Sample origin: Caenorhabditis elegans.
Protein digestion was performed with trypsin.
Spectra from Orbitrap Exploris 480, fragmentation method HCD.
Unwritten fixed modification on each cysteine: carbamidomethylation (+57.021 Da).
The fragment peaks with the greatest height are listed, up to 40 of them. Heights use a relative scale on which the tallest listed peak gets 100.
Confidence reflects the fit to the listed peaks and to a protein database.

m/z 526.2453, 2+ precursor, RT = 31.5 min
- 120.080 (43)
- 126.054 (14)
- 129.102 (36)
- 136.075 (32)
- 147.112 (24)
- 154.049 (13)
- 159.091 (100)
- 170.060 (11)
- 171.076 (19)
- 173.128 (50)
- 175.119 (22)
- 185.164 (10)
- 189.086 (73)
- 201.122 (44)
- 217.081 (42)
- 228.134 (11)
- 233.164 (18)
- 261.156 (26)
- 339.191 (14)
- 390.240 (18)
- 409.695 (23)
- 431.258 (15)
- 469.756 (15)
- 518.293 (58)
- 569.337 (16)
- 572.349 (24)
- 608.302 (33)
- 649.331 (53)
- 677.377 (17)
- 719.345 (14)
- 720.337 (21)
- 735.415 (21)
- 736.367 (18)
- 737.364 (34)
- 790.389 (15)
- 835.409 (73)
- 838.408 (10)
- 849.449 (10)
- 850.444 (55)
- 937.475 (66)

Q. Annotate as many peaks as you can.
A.
147.112  y1 +K
261.156  y2 +N
431.258  y4 +GL
518.293  y5 +S
649.331  y6 +M
835.409  y7 +W
217.081  b2 +SE
129.102  y1-H2O
409.695  y7-NH3 2+
189.086  a2
228.134  int(LN)
159.091  W immonium

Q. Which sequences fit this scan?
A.
1) SEWMSGLNK, high

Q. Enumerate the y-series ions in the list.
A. y1, y2, y4, y5, y6 and y7.

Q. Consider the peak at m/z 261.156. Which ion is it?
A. m/z 261.156, ion y2, the last 2 residues (NK), charge 1+.